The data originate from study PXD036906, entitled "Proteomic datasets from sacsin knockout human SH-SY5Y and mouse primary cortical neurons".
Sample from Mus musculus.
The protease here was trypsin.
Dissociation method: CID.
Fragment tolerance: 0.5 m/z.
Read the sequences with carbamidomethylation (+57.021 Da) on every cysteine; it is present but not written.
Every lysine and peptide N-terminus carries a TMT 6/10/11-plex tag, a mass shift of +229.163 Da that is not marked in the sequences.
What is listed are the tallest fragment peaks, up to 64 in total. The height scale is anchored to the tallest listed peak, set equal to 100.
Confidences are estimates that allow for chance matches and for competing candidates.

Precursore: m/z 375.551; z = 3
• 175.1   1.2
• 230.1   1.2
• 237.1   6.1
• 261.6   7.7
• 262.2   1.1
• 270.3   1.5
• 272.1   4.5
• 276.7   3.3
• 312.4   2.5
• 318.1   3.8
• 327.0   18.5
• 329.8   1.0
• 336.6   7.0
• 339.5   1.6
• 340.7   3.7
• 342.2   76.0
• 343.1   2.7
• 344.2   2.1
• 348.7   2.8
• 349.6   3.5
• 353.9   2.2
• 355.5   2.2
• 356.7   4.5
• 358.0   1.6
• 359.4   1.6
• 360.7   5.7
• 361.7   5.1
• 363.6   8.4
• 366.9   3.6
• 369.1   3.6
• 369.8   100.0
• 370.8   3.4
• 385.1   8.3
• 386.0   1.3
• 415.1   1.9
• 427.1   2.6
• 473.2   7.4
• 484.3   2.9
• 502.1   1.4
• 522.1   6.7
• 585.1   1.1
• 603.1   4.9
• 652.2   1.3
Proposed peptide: GQSTHLPR (99%)
Matched intensity: 41%
Cleavages seen: 3 of 7
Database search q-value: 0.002
Protein's organism: Mus musculus
Residues the ladder does not order: G1-T4, P7-R8
Annotated peaks: y2 (272.1), y3 (385.1), y4 (522.1), y4^2+ (261.6), b4 (603.1), b6^2+ (427.1), prec-H2O^3+ (369.8), y3 isotope (386.0)